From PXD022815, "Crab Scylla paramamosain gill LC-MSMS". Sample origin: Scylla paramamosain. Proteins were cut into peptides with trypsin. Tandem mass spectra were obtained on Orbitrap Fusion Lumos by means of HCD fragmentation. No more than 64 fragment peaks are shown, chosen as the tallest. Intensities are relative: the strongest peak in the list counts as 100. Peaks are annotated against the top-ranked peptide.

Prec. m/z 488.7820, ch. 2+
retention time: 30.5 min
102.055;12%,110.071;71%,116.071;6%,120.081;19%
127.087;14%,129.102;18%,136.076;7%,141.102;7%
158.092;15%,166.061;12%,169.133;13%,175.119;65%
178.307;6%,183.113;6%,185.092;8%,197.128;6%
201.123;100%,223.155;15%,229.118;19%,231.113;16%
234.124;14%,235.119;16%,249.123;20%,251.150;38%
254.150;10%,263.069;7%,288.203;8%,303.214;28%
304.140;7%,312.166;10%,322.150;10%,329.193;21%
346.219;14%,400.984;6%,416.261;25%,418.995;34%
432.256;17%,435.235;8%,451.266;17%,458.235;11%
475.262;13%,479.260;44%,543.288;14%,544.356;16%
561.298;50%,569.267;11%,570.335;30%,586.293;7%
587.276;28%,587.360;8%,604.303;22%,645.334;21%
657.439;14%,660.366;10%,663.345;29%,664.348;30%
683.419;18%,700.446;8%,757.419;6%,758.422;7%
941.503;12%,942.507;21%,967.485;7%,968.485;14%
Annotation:
- y_1, 175.119
- y_2, 288.203
- y_3, 416.261
- y_4, 587.360
- y_5, 700.446
- b_4, 561.298
- y_1-NH3, 158.092
- y_4-NH3, 570.335
- y_5-NH3, 683.419
- b_4-H2O, 543.288
- a_1, 102.055
- a_2, 249.123
- Imm-F, 120.081
Plausible peptides:
1. EFLK[+43.0058]QIR (confidence 90%)
Modified residues: carbamylation on K4
Error: -0.7 ppm
Intensity explained: 24%
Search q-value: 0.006
Source protein: NADH dehydrogenase [ubiquinone] 1 alpha subcomplex subunit 13 (O3P69_019298, A0AAW0SZC5)
Species: Scylla paramamosain
Residues the ladder does not order: E1-F2